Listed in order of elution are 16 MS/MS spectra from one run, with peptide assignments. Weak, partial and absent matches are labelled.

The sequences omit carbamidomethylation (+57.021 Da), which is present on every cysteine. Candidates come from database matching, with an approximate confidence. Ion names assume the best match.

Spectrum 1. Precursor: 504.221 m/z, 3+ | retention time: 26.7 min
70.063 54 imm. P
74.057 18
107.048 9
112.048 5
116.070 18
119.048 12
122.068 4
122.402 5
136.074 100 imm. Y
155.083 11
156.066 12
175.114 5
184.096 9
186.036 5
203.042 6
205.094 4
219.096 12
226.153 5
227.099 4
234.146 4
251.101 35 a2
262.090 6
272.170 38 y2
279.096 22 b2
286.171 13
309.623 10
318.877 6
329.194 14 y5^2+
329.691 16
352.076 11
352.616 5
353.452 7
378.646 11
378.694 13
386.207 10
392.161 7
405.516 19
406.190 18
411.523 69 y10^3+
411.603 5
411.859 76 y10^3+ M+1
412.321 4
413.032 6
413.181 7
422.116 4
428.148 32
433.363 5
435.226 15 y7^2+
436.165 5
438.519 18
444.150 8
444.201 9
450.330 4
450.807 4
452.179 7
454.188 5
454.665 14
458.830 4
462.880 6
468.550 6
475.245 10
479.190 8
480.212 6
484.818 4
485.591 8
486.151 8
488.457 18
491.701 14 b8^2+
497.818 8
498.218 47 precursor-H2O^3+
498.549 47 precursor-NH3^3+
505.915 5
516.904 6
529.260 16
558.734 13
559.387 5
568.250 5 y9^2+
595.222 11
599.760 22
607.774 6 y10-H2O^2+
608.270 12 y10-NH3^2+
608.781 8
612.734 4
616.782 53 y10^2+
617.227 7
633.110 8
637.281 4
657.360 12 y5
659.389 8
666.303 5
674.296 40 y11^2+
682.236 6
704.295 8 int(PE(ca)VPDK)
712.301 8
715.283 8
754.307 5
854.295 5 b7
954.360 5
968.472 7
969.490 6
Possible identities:
- YDPEVPDKQEPR with a calcium ion in place of two protons (+37.947 Da); the site is not settled 0.90
Protein's organism: Haloferax mediterranei
Observed mass: 1509.641 Da

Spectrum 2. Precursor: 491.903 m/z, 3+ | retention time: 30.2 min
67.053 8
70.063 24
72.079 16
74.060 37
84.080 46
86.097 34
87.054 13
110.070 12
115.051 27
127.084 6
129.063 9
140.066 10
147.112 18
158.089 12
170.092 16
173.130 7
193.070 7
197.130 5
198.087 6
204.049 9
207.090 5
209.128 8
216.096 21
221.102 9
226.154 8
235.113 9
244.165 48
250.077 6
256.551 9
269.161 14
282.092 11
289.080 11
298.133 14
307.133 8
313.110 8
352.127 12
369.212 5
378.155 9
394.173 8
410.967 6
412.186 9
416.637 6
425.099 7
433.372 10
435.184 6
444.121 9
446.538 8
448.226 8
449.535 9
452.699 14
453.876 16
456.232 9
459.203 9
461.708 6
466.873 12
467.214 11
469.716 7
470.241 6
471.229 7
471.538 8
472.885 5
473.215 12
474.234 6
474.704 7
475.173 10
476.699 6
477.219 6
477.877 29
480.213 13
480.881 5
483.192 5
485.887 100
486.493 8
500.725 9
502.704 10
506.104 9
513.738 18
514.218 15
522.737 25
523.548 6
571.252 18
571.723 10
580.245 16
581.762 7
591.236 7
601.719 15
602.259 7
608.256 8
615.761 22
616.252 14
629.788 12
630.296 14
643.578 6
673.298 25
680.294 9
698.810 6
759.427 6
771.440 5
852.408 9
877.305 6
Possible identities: unidentified
Observed mass: 1472.687 Da

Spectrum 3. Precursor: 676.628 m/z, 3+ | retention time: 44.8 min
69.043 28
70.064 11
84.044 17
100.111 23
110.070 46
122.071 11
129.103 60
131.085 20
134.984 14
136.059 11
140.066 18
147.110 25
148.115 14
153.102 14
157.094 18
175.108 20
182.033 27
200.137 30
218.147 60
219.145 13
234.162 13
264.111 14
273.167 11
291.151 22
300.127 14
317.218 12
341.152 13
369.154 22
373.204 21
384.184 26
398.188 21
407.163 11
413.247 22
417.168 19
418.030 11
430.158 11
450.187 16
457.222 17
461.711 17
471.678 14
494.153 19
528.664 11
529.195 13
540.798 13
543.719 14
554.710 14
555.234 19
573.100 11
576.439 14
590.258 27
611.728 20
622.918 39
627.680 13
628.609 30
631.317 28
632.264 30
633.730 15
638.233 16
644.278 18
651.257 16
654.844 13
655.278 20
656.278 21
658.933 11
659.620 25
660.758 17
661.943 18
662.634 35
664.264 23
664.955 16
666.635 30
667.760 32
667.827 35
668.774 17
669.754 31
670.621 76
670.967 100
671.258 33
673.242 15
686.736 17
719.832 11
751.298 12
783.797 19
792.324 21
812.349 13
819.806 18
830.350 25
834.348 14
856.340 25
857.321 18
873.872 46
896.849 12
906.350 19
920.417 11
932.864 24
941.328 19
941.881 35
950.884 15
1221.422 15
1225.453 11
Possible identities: unassigned
Observed mass: 2026.862 Da

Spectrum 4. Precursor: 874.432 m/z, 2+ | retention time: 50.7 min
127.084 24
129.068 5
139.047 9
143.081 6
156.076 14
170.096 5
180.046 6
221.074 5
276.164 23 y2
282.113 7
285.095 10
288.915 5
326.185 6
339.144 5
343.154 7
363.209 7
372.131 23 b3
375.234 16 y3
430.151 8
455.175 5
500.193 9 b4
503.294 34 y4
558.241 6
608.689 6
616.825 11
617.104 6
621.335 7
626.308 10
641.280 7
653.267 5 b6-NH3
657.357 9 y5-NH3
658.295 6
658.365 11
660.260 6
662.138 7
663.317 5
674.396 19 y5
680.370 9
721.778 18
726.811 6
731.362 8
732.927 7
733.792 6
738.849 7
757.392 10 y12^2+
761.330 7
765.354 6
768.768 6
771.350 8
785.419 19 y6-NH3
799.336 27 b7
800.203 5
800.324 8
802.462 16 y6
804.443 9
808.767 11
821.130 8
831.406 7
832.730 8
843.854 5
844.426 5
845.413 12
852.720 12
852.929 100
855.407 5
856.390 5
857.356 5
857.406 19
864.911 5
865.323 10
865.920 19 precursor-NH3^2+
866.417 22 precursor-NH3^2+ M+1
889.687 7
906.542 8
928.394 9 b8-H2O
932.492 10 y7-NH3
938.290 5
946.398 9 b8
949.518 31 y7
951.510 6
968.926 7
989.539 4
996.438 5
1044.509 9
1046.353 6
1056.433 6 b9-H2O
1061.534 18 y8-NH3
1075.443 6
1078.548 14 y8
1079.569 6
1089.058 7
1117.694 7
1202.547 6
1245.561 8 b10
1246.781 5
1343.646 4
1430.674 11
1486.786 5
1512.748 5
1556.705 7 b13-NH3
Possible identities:
- SM(ox)HQGIEFQK(carb)QVTR 0.90
Bonds covered: 10 of 13
Protein's organism: Haloferax mediterranei
Observed mass: 1746.849 Da
Order taken from the database: S1-M2, G5-I6, T13-R14

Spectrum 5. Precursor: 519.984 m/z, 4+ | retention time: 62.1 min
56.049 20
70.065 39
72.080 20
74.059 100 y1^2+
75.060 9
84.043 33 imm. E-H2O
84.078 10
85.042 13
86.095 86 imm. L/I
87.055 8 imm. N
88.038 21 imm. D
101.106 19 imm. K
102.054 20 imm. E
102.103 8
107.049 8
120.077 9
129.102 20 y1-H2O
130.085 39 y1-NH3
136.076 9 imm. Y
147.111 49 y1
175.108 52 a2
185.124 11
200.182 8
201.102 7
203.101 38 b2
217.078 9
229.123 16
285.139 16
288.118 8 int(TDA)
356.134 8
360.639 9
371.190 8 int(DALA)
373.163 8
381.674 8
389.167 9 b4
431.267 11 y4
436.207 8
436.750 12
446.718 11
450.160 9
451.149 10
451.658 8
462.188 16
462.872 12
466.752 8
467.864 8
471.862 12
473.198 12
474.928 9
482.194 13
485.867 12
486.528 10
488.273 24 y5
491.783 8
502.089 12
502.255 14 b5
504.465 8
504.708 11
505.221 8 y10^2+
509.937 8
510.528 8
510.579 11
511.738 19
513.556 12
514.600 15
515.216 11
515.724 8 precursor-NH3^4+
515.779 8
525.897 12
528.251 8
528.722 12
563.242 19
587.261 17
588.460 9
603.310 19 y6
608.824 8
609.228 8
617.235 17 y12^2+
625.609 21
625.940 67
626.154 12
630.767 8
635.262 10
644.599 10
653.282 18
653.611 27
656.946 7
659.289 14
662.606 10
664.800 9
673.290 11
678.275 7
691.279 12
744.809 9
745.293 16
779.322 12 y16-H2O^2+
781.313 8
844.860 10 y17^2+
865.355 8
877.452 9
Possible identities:
- TTDALASAIGEGYGEDGGNIK and a calcium ion in place of two protons (+37.947 Da), position not fixed by the fragments 0.40
- another sequence or form 0.60
Observed mass: 2075.907 Da

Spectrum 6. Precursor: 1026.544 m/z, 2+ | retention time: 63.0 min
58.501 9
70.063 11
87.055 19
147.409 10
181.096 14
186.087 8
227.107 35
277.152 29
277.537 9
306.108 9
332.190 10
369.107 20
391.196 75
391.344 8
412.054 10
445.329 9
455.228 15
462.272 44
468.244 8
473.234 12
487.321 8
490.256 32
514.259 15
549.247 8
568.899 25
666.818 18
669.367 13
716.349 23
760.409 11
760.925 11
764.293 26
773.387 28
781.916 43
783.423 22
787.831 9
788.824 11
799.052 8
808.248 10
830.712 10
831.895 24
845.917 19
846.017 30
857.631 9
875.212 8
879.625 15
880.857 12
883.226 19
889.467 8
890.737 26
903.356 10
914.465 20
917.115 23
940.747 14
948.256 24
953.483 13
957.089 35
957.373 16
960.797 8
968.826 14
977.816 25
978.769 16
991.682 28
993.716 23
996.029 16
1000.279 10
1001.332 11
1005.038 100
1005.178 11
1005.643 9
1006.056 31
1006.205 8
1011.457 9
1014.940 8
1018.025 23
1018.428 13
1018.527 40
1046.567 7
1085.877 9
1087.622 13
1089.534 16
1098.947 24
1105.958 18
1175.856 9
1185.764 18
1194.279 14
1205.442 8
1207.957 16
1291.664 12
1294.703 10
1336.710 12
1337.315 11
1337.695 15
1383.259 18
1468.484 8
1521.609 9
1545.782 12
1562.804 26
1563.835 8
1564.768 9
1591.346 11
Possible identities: unidentified
Observed mass: 2051.073 Da

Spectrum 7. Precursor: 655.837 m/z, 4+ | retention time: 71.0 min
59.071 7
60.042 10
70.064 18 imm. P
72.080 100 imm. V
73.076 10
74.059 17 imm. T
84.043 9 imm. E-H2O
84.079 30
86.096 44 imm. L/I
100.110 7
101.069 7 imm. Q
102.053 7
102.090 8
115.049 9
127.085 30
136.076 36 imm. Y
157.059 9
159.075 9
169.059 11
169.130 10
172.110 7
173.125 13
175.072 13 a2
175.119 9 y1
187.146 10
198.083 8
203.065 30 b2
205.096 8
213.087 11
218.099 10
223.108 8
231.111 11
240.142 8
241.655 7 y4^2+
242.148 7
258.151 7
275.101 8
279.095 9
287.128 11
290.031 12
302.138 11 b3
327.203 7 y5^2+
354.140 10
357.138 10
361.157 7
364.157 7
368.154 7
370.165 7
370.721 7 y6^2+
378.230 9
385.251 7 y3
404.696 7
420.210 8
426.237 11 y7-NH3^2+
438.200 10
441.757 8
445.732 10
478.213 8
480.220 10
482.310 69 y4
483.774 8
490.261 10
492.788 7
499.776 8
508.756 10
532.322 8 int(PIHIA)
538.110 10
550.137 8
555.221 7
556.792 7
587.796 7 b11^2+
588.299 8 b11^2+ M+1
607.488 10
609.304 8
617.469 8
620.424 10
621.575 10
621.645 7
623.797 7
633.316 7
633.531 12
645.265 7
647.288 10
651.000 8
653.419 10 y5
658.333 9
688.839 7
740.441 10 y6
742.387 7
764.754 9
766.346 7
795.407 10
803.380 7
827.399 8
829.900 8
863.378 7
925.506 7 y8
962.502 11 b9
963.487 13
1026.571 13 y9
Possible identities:
- SDVPIHIAEPDASYVTGQSK(carb)PPIR 0.40
- another sequence or form 0.60
Observed mass: 2619.319 Da

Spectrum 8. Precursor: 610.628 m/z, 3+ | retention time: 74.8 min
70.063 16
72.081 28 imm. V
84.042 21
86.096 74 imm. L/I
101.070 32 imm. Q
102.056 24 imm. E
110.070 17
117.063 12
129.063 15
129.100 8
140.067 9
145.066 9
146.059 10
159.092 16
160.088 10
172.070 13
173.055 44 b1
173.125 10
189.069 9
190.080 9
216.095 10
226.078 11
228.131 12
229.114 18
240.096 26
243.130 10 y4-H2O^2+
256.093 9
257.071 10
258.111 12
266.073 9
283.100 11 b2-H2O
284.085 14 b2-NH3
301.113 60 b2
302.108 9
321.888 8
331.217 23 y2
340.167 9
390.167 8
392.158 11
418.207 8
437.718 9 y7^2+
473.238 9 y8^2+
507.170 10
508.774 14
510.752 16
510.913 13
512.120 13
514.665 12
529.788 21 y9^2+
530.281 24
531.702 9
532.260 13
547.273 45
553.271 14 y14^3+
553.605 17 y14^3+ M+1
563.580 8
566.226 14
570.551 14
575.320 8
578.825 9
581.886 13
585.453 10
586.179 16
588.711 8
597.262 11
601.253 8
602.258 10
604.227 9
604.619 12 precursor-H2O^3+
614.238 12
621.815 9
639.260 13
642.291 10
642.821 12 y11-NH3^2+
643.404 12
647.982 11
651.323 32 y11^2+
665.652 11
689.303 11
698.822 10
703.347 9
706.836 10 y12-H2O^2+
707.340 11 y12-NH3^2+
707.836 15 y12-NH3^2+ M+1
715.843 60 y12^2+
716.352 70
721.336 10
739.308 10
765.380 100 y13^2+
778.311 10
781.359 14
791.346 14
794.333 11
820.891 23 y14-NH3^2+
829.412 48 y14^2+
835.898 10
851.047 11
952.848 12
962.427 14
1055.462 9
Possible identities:
- (carb)-EQVENELAELEGDRR 0.90
Bonds covered: 8 of 14
Protein's organism: Haloferax mediterranei
Observed mass: 1828.862 Da
Order taken from the database: N5-E6, E9-D13

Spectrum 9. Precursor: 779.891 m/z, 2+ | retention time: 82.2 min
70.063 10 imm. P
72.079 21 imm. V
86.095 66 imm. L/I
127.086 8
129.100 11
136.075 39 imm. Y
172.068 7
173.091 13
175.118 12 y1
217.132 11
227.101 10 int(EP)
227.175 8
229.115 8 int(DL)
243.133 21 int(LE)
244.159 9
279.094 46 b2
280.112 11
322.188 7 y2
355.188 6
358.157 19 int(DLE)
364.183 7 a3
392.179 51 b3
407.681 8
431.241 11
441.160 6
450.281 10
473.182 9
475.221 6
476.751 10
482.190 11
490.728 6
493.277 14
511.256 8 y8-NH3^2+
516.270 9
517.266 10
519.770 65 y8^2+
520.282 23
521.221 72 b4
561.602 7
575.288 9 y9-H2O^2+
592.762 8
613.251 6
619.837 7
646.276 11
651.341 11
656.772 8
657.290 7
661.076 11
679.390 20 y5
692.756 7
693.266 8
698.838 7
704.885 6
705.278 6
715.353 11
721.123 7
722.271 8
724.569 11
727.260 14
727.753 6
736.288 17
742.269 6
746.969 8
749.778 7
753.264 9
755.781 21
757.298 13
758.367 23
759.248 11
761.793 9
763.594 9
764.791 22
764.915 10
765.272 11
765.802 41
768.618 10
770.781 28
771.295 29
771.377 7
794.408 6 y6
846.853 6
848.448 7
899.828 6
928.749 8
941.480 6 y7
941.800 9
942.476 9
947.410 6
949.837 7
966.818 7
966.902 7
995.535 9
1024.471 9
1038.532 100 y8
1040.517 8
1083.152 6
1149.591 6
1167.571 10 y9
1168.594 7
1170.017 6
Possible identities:
- YDLEPFDSVK(carb)FR 0.90
Bonds covered: 8 of 11
Protein's organism: Haloferax mediterranei
Observed mass: 1557.767 Da
Order taken from the database: Y1-D2, S8-K10

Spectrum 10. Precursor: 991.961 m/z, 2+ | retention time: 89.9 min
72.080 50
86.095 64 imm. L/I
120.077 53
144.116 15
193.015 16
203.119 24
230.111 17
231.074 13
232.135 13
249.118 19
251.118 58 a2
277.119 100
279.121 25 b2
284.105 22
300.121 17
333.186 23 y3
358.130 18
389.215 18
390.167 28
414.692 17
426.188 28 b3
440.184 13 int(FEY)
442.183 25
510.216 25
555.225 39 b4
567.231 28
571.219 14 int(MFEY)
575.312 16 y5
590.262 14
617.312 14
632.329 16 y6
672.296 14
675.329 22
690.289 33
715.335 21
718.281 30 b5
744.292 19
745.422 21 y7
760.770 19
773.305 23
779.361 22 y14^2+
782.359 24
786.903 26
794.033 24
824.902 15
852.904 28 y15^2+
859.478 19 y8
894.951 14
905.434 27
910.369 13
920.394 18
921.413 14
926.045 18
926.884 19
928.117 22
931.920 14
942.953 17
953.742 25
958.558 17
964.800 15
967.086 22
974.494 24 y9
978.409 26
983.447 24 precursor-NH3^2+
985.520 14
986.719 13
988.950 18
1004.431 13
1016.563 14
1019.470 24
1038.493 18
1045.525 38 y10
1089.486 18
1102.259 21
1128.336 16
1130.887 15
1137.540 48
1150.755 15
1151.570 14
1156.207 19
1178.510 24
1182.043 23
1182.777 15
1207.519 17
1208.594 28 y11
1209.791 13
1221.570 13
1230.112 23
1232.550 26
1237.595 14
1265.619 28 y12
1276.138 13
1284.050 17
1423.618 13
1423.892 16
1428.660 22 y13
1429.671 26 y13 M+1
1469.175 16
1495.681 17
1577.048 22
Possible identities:
- FMFEYGYAN(deam)NLGELASR 0.75
- FMFEYGYANN(deam)LGELASR 0.20
Too few site-determining ions to place the modification firmly.
Protein's organism: Haloferax mediterranei
Observed mass: 1981.907 Da

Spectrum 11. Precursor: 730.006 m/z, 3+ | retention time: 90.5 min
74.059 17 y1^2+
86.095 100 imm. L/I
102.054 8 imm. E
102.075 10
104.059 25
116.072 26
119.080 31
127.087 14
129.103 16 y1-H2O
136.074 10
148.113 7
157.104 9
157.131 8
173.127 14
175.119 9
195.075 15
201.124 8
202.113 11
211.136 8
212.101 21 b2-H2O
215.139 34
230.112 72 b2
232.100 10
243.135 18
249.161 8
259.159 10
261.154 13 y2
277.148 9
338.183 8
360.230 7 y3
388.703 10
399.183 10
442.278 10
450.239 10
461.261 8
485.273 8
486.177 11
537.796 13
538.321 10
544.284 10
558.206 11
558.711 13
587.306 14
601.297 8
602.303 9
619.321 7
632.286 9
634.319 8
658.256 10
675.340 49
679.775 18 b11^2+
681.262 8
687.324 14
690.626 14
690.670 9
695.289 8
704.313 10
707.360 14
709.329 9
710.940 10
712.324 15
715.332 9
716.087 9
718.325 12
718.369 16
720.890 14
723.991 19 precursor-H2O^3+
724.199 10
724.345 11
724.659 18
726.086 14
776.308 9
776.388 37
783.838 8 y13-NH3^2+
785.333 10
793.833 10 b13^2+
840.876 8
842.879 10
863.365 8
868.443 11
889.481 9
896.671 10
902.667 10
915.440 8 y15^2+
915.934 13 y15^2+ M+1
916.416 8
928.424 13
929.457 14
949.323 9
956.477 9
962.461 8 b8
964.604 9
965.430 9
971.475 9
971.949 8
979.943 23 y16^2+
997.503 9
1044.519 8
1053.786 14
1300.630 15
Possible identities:
- TQEFVDELDDKLDEIVNK with a calcium ion in place of two protons (+37.947 Da) (unlocalised) 0.40
- another sequence or form 0.60
Observed mass: 2186.996 Da

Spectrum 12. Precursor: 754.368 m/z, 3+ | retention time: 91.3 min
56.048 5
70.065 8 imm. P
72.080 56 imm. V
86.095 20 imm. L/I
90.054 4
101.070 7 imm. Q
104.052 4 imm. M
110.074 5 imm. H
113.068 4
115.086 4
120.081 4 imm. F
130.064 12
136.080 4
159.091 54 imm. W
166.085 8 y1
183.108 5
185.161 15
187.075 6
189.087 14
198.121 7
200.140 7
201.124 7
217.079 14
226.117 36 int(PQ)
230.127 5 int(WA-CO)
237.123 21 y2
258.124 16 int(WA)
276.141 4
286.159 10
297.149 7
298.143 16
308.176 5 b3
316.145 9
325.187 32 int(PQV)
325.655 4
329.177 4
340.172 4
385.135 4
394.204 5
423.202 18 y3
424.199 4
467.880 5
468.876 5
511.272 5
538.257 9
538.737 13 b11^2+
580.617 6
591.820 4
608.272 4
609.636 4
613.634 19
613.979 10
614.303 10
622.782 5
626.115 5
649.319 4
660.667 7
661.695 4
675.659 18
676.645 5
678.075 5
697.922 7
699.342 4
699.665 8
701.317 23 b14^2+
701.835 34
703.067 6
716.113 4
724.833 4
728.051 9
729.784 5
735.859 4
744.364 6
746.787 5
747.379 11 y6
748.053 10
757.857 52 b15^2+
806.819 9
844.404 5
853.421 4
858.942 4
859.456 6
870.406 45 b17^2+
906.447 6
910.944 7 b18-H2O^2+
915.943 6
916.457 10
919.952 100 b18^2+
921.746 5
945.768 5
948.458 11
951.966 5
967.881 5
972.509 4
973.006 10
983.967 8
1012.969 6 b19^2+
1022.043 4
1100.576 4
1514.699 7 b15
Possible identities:
- HAVHPGESM(ox)GGPVELPQVWAF 0.85
- another sequence or form 0.15
Bonds covered: 8 of 20
Protein's organism: Haloferax mediterranei
Observed mass: 2260.082 Da
Order taken from the database: H1-V3, H4-G11, P12-E14, P16-Q17

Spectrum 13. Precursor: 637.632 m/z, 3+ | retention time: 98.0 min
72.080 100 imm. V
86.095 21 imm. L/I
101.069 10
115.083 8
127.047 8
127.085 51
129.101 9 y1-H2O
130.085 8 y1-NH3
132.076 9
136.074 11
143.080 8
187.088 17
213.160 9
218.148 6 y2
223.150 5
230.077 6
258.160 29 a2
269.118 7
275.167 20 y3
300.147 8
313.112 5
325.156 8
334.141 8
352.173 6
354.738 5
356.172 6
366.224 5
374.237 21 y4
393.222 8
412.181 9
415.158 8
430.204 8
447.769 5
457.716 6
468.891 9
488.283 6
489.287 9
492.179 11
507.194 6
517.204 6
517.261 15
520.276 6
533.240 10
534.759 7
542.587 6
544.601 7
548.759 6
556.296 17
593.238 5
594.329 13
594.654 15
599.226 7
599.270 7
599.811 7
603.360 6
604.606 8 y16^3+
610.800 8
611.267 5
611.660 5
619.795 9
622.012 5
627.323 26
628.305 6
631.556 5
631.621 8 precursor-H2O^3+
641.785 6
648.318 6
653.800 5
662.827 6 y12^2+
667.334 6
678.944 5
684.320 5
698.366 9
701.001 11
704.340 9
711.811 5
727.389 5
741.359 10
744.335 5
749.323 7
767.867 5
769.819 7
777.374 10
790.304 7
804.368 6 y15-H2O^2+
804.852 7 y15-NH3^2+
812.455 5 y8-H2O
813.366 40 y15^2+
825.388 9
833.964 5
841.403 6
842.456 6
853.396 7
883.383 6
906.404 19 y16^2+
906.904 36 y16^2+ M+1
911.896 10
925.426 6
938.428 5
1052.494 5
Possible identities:
- VWDDALEDVDLLDVGAK, carrying a calcium ion in place of two protons (+37.947 Da) at an undetermined site 0.40
- another sequence or form 0.60
Observed mass: 1909.874 Da

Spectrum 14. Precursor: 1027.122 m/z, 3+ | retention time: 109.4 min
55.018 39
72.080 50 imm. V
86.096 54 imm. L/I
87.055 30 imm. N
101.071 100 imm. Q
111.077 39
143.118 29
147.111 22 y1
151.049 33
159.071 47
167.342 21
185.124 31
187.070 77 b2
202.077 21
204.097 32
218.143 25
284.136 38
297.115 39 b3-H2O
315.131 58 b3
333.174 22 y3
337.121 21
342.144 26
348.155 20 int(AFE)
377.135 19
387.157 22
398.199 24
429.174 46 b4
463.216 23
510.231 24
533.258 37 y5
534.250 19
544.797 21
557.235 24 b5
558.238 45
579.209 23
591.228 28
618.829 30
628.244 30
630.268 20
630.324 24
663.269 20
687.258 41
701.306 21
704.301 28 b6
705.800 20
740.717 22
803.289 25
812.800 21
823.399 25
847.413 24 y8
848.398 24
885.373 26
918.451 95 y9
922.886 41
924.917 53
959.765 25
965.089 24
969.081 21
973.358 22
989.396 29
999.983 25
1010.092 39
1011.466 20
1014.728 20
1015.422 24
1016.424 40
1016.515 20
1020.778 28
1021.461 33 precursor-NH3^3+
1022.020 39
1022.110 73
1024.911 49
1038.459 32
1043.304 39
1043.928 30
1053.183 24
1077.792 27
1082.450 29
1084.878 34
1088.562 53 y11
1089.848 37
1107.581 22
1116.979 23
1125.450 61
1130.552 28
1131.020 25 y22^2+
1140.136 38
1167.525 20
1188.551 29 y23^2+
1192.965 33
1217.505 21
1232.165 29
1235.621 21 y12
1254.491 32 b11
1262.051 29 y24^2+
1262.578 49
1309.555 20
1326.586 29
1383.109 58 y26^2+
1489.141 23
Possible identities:
- DAQNQFDNAVEAFEGGEFGLASNLAEDAK + a sodium ion in place of a proton (+21.982 Da) (site open) 0.90
Observed mass: 3078.344 Da

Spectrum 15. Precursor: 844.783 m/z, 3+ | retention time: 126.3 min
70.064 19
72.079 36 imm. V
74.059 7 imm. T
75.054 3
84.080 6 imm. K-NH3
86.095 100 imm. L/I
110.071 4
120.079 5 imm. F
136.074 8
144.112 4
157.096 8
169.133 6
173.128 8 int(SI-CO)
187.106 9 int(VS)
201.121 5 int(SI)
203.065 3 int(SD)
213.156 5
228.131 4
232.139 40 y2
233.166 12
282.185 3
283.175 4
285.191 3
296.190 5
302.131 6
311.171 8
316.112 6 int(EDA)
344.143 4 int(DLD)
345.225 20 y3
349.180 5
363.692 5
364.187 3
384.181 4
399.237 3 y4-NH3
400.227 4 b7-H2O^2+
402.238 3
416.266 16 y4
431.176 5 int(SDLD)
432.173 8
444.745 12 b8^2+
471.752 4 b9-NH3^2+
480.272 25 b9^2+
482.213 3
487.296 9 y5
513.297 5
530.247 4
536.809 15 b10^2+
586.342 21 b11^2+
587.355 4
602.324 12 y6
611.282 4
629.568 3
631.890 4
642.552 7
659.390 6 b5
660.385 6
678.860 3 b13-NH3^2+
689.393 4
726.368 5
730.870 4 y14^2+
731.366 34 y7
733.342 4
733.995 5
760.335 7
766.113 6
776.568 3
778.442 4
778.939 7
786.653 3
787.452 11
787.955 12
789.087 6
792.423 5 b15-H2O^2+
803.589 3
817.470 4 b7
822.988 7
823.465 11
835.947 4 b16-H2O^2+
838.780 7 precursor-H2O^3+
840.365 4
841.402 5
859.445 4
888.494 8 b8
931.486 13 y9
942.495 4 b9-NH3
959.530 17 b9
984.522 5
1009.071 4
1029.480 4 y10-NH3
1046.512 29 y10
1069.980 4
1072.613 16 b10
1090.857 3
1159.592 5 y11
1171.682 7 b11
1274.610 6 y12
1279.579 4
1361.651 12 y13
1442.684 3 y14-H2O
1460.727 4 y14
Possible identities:
- (carb)-FLKNITGAAIVSDLDSIEDAALGR 0.45
- FLK(carb)NITGAAIVSDLDSIEDAALGR 0.20
- another sequence or form 0.35
Too few site-determining ions to place the modification firmly.
Observed mass: 2531.327 Da

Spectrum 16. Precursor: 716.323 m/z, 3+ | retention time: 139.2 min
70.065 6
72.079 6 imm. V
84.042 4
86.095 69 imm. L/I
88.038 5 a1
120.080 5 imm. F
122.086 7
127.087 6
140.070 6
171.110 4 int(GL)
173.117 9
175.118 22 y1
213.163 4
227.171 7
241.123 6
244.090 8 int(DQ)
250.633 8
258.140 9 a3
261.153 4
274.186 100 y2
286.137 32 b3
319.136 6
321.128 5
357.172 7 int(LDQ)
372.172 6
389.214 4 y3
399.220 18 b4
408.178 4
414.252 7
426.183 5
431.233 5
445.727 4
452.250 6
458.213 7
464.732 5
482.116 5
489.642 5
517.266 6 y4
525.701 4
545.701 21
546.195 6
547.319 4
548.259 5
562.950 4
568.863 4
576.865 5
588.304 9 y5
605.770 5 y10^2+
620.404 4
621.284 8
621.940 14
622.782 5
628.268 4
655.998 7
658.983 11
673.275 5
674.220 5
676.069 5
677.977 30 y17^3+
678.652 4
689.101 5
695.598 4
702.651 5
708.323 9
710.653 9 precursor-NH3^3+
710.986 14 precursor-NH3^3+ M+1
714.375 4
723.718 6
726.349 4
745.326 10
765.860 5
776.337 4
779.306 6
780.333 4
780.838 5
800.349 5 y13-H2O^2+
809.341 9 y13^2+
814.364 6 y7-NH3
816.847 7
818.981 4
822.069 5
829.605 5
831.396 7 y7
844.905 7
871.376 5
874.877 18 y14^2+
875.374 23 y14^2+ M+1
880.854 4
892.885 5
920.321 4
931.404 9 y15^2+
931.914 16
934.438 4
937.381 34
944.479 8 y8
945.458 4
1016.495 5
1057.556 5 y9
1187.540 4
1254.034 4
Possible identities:
- DGLIMEFMDILDQAQDVR and a calcium ion in place of two protons (+37.947 Da), position not fixed by the fragments 0.90
Protein's organism: Haloferax mediterranei
Observed mass: 2145.947 Da

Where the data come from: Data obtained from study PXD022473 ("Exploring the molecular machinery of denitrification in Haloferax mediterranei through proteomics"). The sample derives from Haloferax mediterranei ATCC 33500. The protein sample was treated with trypsin for digestion. Which fragmentation method? CID.